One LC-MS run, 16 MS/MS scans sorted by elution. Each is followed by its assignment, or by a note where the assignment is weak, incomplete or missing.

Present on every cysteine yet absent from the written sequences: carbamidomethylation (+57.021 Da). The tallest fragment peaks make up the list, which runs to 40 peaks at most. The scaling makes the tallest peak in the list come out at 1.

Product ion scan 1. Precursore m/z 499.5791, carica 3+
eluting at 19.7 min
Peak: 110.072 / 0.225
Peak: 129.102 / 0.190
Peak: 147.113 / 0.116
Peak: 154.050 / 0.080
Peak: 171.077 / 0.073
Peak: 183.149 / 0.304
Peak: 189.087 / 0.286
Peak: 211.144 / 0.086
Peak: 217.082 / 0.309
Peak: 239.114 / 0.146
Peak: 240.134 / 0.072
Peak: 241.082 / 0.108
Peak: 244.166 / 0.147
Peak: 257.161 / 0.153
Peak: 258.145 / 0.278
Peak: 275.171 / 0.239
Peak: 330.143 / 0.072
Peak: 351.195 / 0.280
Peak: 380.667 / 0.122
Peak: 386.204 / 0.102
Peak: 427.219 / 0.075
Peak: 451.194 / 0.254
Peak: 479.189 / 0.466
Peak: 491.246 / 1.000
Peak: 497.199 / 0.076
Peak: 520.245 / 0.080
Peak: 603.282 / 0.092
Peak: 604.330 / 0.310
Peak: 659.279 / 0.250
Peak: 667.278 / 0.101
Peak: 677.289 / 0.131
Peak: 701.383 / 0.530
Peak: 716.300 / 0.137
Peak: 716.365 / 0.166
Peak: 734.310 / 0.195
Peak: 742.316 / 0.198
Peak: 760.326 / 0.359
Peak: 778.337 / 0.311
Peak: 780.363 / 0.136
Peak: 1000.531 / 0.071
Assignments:
| m/z | ion |
|---|---|
| 147.11 | y1 +K |
| 275.17 | y2 +Q |
| 491.25 | y4 +SE |
| 604.33 | y5 +I |
| 701.38 | y6 +P |
| 351.20 | y6^2 |
| 1000.53 | y9 +PTT |
| 497.20 | b4 |
| 129.10 | y1-H2O |
| 257.16 | y2-H2O |
| 258.15 | y2-NH3 |
| 386.20 | y3-H2O |
| 241.08 | b2-H2O |
| 479.19 | b4-H2O |
| 677.29 | b6-H2O |
| 778.34 | b7-H2O |
| 183.15 | internal-PI-CO |
| 189.09 | internal-SE-CO |
| 211.14 | internal-PI |
| 217.08 | internal-SE |
| 239.11 | internal-TH |
| 427.22 | internal-PISE |
| 110.07 | imm(H) |
What it could be: {"EETHPTTPISEQK": "almost certain, 99%"}

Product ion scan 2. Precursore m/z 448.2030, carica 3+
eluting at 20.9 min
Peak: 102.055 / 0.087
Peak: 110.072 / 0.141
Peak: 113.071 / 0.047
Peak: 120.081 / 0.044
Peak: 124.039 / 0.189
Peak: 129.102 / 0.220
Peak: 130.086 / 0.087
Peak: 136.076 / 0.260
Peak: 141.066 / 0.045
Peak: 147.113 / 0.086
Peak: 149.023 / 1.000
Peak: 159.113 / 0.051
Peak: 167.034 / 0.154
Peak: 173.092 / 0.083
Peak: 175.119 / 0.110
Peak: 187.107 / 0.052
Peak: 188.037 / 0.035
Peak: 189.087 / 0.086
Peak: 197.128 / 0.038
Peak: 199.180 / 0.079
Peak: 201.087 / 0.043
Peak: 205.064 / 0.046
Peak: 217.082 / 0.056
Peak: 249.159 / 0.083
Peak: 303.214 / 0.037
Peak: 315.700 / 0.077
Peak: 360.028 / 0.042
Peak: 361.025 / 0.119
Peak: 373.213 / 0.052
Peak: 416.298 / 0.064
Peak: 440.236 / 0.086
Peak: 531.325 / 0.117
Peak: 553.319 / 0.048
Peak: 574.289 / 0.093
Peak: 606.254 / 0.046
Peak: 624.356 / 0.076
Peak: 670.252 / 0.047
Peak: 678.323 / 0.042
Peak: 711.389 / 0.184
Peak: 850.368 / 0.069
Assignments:
| m/z | ion |
|---|---|
| 175.12 | y1 +R |
| 303.21 | y2 +K |
| 678.32 | y5 +DEM |
| 850.37 | y7 +GD |
| 606.25 | y10-H2O^2 |
| 249.16 | a2 |
| 102.06 | imm(E) |
| 136.08 | imm(Y) |
What it could be: {"IYSEGDDEMKR": "highly likely, 90%"}
Further peaks fit a co-eluting peptide: GM[+15.9949]GGSNLSAIHQR, 3+, precursor 448.55. Ions: b2 205.06, y3 440.24, y4 553.32, y5 624.36, y6 711.39

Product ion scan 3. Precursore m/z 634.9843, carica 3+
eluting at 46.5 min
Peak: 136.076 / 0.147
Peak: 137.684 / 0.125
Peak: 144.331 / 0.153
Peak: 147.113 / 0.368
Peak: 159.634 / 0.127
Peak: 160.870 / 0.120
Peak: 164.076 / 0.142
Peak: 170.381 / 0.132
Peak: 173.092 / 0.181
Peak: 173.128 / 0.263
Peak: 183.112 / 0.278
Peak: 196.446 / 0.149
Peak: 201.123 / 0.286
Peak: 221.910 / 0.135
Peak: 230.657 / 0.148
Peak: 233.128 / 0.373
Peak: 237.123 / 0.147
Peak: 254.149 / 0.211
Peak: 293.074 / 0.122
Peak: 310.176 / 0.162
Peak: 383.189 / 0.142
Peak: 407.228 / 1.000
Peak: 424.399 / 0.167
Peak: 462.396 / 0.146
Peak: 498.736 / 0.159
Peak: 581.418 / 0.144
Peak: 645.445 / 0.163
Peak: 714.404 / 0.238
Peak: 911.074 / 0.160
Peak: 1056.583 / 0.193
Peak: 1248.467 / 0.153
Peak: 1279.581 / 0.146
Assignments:
| m/z | ion |
|---|---|
| 147.11 | y1 +K |
| 310.18 | y2 +Y |
| 407.23 | y3 +P |
| 1056.58 | y10 |
| 201.12 | b2 +LS |
| 183.11 | b2-H2O |
| 254.15 | b3-H2O |
| 383.19 | b4-H2O |
| 173.13 | a2 |
| 136.08 | imm(Y) |
What it could be: {"LSAECQSAGHSGVLVPYK": "highly likely, 90%"}

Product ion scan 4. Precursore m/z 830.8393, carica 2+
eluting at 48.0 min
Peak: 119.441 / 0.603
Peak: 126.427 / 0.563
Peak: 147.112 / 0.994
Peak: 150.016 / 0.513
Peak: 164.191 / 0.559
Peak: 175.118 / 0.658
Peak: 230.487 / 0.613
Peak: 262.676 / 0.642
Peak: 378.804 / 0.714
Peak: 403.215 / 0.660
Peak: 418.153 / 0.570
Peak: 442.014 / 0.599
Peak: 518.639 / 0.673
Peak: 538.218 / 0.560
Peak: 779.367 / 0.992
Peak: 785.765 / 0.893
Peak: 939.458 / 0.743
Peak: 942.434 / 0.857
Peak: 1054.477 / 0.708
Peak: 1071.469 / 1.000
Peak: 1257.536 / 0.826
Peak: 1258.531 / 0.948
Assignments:
| m/z | ion |
|---|---|
| 175.12 | y1 +R |
| 779.37 | y6 |
| 942.43 | y7 +Y |
| 1071.47 | y8 +E |
| 1257.54 | y10 +GE |
| 1258.53 | y10 iso1 |
What it could be: {"SNDSGEEYSTTWER": "highly likely, 90%"}

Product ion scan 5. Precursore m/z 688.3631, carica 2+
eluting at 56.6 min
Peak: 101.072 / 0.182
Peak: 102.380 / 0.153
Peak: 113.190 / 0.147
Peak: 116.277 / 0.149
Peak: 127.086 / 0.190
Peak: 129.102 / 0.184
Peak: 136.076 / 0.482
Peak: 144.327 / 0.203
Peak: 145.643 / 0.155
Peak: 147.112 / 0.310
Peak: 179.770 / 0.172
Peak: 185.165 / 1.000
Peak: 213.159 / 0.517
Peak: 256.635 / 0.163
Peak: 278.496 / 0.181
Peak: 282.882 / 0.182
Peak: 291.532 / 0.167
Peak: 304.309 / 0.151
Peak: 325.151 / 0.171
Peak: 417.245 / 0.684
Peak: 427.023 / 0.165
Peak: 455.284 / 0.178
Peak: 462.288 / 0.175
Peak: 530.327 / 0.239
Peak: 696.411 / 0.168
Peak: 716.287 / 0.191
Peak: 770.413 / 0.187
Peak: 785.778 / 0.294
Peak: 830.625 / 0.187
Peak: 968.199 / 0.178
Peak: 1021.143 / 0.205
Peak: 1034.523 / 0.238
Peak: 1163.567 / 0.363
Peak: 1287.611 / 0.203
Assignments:
| m/z | ion |
|---|---|
| 147.11 | y1 +K |
| 417.25 | y4 +AAQ |
| 530.33 | y5 +L |
| 1034.52 | y9 |
| 1163.57 | y10 +E |
| 213.16 | b2 +IV |
| 129.10 | y1-H2O |
| 185.17 | a2 |
| 101.07 | imm(Q) |
What it could be: {"IVEENNFLAAQK": "highly likely, 90%"}

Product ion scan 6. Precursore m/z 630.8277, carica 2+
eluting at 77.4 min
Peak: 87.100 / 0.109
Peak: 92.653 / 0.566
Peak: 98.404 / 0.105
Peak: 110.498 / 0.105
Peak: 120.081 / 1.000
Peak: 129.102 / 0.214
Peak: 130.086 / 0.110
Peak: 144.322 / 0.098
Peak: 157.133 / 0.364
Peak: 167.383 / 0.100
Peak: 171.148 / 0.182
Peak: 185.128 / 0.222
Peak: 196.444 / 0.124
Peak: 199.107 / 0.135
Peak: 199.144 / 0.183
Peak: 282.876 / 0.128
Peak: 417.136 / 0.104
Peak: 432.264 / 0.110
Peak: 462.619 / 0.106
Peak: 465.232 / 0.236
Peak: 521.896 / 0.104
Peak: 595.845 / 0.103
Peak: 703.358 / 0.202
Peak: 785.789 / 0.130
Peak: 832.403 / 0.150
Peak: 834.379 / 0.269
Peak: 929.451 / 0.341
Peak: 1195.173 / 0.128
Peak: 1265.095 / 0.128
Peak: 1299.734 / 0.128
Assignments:
| m/z | ion |
|---|---|
| 703.36 | y6 |
| 832.40 | y7 +E |
| 929.45 | y8 +P |
| 465.23 | y8^2 |
| 185.13 | b2 +AL |
| 129.10 | y1-H2O |
| 130.09 | y1-NH3 |
| 157.13 | a2 |
| 120.08 | imm(F) |
What it could be: {"ALFPENLEAEK": "highly likely, 90%"}

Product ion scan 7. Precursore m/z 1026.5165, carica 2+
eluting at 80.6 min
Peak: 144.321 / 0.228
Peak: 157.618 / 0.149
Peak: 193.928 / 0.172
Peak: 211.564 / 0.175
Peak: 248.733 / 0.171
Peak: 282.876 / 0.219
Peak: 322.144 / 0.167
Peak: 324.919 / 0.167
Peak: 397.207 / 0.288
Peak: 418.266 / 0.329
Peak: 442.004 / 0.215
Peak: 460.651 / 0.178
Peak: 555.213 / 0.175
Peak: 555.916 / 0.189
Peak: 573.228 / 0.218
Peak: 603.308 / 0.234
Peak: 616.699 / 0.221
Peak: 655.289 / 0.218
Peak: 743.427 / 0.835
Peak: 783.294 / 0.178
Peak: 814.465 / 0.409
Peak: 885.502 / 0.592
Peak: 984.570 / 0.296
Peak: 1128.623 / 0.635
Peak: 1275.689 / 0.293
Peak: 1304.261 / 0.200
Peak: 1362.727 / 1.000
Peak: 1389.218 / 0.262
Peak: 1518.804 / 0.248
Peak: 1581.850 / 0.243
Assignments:
| m/z | ion |
|---|---|
| 418.27 | y4 |
| 743.43 | y7 +PEV |
| 814.47 | y8 +A |
| 885.50 | y9 +A |
| 984.57 | y10 +V |
| 1128.62 | y12 +GS |
| 1275.69 | y13 +F |
| 1362.73 | y14 +S |
| 1518.80 | y16 +GV |
| 573.23 | b8-H2O |
| 397.21 | internal-APEV |
What it could be: {"ASSSSGGGVSFGSVAAPEVATVK": "highly likely, 90%"}

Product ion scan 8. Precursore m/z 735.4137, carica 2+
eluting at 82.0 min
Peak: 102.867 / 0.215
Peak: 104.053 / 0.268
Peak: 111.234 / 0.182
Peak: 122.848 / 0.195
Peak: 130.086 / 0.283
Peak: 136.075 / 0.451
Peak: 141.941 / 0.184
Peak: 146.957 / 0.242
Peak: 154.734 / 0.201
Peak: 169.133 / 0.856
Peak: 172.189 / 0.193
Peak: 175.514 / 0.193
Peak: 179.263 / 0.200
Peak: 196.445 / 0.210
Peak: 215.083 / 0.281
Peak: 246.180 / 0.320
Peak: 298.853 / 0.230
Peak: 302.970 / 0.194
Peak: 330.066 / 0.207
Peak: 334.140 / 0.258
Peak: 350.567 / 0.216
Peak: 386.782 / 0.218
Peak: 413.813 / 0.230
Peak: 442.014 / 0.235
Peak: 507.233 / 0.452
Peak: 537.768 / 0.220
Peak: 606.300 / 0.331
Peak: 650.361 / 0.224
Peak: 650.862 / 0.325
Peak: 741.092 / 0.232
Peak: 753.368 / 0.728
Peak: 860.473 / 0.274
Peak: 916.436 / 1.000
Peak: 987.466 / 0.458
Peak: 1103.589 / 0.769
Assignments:
| m/z | ion |
|---|---|
| 246.18 | y2 +VK |
| 860.47 | y8 |
| 1103.59 | y11 +GSV |
| 650.36 | y13^2 +PV |
| 130.09 | y1-NH3 |
| 650.86 | y13^2 iso1 |
What it could be: {"VAPVGSVDTAVLDVK": "highly likely, 90%"}

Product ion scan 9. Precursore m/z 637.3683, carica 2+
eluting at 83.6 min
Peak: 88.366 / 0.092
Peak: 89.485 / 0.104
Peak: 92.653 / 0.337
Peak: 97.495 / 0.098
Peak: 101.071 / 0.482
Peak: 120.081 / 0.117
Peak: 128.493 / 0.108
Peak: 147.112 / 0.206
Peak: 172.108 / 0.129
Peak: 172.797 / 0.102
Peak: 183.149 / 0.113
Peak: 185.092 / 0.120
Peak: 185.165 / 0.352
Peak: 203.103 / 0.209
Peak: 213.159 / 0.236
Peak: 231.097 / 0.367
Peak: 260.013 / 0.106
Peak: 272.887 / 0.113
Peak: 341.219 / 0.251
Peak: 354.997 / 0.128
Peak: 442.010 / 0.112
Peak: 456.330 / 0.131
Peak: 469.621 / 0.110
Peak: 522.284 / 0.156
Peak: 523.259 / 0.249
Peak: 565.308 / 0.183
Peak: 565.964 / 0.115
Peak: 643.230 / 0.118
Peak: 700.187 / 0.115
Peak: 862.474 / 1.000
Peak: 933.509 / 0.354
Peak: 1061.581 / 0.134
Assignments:
| m/z | ion |
|---|---|
| 565.31 | y5 |
| 862.47 | y8 +PSI |
| 933.51 | y9 +A |
| 1061.58 | y10 +Q |
| 213.16 | b2 +VL |
| 341.22 | b3 +Q |
| 522.28 | y10-H2O^2 |
| 185.17 | a2 |
| 185.09 | internal-PS |
| 101.07 | imm(Q) |
What it could be: {"VLQAPSILYGGR": "highly likely, 90%"}

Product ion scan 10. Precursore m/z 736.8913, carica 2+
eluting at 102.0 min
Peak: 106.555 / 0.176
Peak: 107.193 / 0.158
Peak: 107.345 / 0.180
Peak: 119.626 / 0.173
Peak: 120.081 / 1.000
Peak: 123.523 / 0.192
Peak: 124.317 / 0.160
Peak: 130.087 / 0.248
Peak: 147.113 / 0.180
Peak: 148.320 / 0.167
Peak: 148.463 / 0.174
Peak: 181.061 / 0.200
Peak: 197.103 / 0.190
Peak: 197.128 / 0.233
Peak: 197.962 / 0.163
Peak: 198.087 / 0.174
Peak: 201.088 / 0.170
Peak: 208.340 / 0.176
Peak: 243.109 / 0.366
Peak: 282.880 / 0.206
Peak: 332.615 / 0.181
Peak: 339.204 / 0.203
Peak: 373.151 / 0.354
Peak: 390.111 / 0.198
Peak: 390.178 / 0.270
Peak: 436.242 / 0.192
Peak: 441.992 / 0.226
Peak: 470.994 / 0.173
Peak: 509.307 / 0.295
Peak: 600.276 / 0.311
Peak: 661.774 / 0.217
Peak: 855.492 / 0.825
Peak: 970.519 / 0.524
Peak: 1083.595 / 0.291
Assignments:
| m/z | ion |
|---|---|
| 147.11 | y1 +K |
| 855.49 | y8 |
| 970.52 | y9 +D |
| 1083.60 | y10 +I |
| 243.11 | b2 +QN |
| 390.18 | b3 +F |
| 130.09 | y1-NH3 |
| 373.15 | b3-NH3 |
| 600.28 | b5-H2O |
| 201.09 | internal-AE |
| 339.20 | internal-PLQ |
| 509.31 | internal-PLQAV |
| 120.08 | imm(F) |
What it could be: {"QNFIDPLQAVAEK": "highly likely, 90%"}

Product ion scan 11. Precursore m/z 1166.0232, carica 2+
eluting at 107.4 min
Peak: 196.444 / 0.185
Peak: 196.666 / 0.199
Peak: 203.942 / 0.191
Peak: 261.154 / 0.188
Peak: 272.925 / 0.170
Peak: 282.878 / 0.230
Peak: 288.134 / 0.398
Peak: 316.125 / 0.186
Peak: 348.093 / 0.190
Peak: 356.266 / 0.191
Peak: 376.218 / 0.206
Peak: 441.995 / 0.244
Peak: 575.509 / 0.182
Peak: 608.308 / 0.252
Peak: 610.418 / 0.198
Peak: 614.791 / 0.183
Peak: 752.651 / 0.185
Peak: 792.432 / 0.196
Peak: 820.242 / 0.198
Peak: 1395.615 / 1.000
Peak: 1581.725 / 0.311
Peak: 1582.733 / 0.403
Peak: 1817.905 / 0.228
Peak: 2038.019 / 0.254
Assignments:
| m/z | ion |
|---|---|
| 376.22 | y4 |
| 608.31 | y6 +TM |
| 792.43 | y8 +LA |
| 1395.62 | y13 |
| 1581.73 | y15 +SV |
| 288.13 | b2 +TW |
| 316.13 | internal-SNN |
| 1582.73 | y15 iso1 |
What it could be: {"TWSNNFSVGQECELATMTGAK": "highly likely, 90%"}

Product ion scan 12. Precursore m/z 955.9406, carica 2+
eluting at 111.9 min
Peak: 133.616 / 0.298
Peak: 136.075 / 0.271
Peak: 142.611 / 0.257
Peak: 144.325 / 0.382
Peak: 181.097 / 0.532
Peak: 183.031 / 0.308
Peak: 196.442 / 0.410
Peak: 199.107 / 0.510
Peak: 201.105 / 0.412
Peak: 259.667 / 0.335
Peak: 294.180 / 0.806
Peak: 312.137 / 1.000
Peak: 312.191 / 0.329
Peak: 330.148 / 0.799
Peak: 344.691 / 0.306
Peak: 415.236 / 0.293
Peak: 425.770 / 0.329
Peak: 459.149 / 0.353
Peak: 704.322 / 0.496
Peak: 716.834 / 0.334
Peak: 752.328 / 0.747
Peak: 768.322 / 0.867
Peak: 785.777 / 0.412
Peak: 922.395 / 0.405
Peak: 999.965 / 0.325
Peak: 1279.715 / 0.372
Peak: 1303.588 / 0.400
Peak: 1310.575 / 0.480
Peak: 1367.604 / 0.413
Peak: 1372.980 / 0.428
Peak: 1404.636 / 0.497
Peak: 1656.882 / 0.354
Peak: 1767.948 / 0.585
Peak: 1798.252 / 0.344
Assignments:
| m/z | ion |
|---|---|
| 294.18 | y2 +FK |
| 752.33 | y6 |
| 1310.58 | y11 |
| 1367.60 | y12 +G |
| 330.15 | b3 +MPT |
| 922.40 | y8-CH4SO |
| 312.14 | b3-H2O |
| 201.11 | a2 |
| 312.19 | internal-PTI |
What it could be: {"MPTITGPNISM[+15.9949]PDMDFK": "about even, 50%", "MPTITGPNISMPDM[+15.9949]DFK": "about even, 40%"}
Localization is not certain.

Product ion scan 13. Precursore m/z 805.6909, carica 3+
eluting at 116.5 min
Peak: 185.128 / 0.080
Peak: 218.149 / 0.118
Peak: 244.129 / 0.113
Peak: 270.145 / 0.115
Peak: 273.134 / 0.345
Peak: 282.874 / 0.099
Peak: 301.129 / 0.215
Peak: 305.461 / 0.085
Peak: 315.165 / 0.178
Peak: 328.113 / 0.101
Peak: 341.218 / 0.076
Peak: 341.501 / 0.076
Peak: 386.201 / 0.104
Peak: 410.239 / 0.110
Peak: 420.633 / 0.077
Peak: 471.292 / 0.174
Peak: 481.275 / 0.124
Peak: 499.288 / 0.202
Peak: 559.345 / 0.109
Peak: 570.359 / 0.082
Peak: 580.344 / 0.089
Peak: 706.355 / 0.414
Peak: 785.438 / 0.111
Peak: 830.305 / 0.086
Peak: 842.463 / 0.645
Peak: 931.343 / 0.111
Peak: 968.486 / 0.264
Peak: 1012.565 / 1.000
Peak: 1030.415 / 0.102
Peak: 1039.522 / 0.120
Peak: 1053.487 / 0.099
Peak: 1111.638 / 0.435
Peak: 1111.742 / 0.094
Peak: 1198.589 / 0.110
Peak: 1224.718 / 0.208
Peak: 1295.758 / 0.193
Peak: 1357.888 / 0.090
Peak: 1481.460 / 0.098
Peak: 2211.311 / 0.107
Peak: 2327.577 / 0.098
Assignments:
| m/z | ion |
|---|---|
| 218.15 | y2 +AK |
| 706.36 | y6 |
| 968.49 | y8 +YV |
| 1039.52 | y9 +A |
| 301.13 | b2 +NW |
| 931.34 | b8 |
| 1030.42 | b9 +V |
| 273.13 | a2 |
| 328.11 | internal-DPD |
What it could be: {"NWSDPDDTVGMGTAYVCSQIAK": "highly likely, 90%"}

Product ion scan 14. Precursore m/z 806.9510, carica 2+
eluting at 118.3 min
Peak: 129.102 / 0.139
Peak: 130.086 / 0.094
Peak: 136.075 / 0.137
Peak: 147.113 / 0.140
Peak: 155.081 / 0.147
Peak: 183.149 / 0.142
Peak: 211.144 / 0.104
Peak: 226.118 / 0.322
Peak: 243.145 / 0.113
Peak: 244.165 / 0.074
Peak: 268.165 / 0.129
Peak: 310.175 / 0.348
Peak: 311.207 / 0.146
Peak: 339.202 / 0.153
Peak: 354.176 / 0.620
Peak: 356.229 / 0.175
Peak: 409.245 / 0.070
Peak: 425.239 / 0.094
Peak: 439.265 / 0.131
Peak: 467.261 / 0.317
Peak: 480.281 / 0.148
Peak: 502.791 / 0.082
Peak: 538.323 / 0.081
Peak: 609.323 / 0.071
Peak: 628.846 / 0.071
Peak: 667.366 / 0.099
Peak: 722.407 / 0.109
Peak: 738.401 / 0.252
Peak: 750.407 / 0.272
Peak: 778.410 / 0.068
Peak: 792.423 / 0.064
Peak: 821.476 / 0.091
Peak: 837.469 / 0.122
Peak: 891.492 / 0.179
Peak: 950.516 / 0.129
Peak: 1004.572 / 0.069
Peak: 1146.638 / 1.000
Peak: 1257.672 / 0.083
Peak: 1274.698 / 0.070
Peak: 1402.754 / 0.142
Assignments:
| m/z | ion |
|---|---|
| 147.11 | y1 +K |
| 310.18 | y2 +Y |
| 409.25 | y3 +V |
| 480.28 | y4 +A |
| 609.32 | y5 +E |
| 722.41 | y6 +L |
| 821.48 | y7 +V |
| 950.52 | y8 +E |
| 1146.64 | y10 +PV |
| 1274.70 | y11 +Q |
| 1402.75 | y13 +GA |
| 750.41 | y14^2 +P |
| 211.14 | b2 +LP |
| 268.17 | b3 +G |
| 339.20 | b4 +A |
| 467.26 | b5 +Q |
| 792.42 | b8 +PVE |
| 891.49 | b9 +V |
| 1004.57 | b10 +L |
| 129.10 | y1-H2O |
| 130.09 | y1-NH3 |
| 1257.67 | y11-NH3 |
| 628.85 | y11-H2O^2 |
| 183.15 | a2 |
| 311.21 | a4 |
| 439.27 | a5 |
| 155.08 | internal-PG |
| 226.12 | internal-QP |
| 354.18 | internal-PGAQ |
| 425.24 | internal-PVEV |
| 538.32 | internal-PVEVL |
| 667.37 | internal-PVEVLE |
| 136.08 | imm(Y) |
What it could be: {"LPGAQPVEVLEAVYK": "almost certain, 99%"}

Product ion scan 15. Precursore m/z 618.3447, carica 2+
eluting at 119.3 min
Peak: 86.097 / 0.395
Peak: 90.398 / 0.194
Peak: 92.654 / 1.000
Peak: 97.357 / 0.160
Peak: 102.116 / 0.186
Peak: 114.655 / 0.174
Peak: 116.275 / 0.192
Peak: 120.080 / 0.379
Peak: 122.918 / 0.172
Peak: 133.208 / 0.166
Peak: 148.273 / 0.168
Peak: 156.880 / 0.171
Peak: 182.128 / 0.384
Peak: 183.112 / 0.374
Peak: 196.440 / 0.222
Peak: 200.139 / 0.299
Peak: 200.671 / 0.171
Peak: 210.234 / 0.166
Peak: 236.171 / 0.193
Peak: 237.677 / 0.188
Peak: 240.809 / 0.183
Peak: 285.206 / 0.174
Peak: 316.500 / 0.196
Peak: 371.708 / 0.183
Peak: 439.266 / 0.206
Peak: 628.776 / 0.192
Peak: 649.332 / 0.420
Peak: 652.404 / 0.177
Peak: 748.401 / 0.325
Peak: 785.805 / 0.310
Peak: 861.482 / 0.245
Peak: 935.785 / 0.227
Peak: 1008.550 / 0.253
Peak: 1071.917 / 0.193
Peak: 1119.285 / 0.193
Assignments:
| m/z | ion |
|---|---|
| 649.33 | y5 |
| 748.40 | y6 +V |
| 861.48 | y7 +L |
| 1008.55 | y8 +F |
| 200.14 | a2 |
| 86.10 | imm(L/I) |
| 120.08 | imm(F) |
What it could be: {"QVFLVTELMR": "highly likely, 90%"}

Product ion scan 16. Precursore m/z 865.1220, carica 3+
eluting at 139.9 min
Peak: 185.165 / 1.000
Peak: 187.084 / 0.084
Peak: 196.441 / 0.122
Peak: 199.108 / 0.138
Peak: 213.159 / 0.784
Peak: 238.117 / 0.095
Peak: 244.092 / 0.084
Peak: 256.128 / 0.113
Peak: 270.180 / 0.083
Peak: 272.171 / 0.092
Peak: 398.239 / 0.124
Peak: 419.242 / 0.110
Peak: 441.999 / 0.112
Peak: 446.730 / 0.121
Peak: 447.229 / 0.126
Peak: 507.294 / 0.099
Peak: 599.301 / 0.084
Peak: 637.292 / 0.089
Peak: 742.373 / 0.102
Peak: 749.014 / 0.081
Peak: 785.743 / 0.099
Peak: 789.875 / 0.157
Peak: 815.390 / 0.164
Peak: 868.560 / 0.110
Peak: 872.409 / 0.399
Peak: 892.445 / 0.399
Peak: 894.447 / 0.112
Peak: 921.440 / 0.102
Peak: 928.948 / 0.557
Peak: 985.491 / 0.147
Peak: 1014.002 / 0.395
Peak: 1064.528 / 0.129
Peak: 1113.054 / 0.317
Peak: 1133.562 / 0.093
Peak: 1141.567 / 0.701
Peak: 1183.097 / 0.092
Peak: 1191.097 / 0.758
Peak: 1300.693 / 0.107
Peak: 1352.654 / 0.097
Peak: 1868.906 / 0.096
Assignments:
| m/z | ion |
|---|---|
| 419.24 | y3 +LMR |
| 892.45 | y7 |
| 446.73 | y7^2 |
| 815.39 | y14^2 |
| 872.41 | y15^2 +N |
| 928.95 | y16^2 +L |
| 985.49 | y17^2 +I |
| 1014.00 | y18^2 +G |
| 1064.53 | y19^2 +T |
| 1113.05 | y20^2 +P |
| 1141.57 | y21^2 +G |
| 1191.10 | y22^2 +V |
| 213.16 | b2 +VI |
| 185.17 | a2 |
| 199.11 | internal-PT |
| 238.12 | internal-GPT-H2O |
| 256.13 | internal-GPT |
| 270.18 | internal-IVG |
| 398.24 | internal-GILN |
| 447.23 | y7^2 iso1 |
What it could be: {"VIVGPTGILNTTSLGYDGMRELMR": "highly likely, 90%"}

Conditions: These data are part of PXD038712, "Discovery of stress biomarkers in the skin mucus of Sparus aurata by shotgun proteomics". Source organism: Sparus aurata. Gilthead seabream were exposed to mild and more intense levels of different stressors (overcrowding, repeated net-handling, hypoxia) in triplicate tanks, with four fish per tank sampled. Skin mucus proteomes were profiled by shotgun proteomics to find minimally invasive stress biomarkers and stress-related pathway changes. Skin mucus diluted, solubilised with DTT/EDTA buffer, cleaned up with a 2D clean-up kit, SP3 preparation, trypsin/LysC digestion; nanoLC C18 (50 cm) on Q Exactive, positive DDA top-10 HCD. The sample: material: skin mucus; treatment: hypoxia. Digestion: trypsin. The mass spectrometer was Q Exactive.